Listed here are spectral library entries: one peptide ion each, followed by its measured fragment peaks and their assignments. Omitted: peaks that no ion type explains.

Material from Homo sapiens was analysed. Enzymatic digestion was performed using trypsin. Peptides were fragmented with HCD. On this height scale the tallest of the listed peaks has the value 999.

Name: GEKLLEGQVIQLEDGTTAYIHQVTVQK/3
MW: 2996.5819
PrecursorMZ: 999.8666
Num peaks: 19
129.102 999 y1-H2O
258.144 561 y2-NH3
410.239 623 b4-H2O
428.249 673 b4
475.286 597 y4
541.332 639 b5
670.375 653 b6
702.410 334 y6
723.384 271 y13^2
839.468 957 y7
954.527 652 b9
957.483 284 y17-NH3^2
994.198 545 precursor-NH3^3
1023.532 286 b19^2
1067.612 309 b10
1072.074 315 y19^2
1115.616 629 y9
1164.608 762 y21^2
1287.705 238 y11
Match confidence: near certain, 99%

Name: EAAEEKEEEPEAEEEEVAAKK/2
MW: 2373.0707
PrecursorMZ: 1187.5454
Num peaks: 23
129.102 835 y1-H2O
147.113 133 y1
200.140 165 int(AK)
201.087 372 b2
259.092 163 int(EE)
272.125 137 b3
275.207 362 y2
346.244 248 y3
383.156 334 b4-H2O
388.134 178 int(EEE)
401.166 246 b4
417.281 419 y4
516.229 217 int(EEKE)
516.349 280 y5
530.208 202 b5
645.390 180 y6
658.302 251 b6
769.330 276 b7-H2O
787.345 141 b7
916.383 260 b8
1028.413 154 b9-NH3
1045.431 393 b9
1329.652 999 y12
Match confidence: near certain, 99%

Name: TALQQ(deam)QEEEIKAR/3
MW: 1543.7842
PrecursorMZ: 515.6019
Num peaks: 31
145.097 999 a2
157.134 70 int(AL-CO)
173.092 933 b2
175.119 128 y1
185.129 46 int(AL)
241.081 95 int(EE-H2O)
242.150 386 int(LQ)
246.156 192 y2
258.109 111 int(QQ(deam))
259.091 47 int(EE)
268.166 80 b3-H2O
286.176 156 b3
371.194 53 int(LQQ(deam))
374.252 205 y3
458.243 47 y11^3
458.575 48 y11^3 iso1
487.335 198 y4
492.761 51 y8-H2O^2
493.254 88 y8-NH3^2
501.764 58 y8^2
557.282 270 y9-H2O^2
566.287 220 y9^2
616.378 174 y5
621.312 239 y10-H2O^2
621.807 448 y10-NH3^2
630.315 200 y10^2
686.859 440 y11^2
745.420 140 y6
874.464 146 y7
1002.525 92 y8
1131.565 109 y9
Match confidence: near certain, 98%

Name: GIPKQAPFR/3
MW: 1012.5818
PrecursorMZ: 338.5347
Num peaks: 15
120.081 119 imm F
129.112 33 imm R
143.118 999 a2
158.092 24 y1-NH3
171.113 112 b2
175.119 364 y1
226.154 199 int(PK)
322.188 109 y2
354.215 41 int(PKQ)
402.214 111 y3-NH3
419.240 217 y3
490.276 190 y4
601.311 167 y5-NH3
618.335 366 y5
746.431 54 y6
Match confidence: near certain, 99%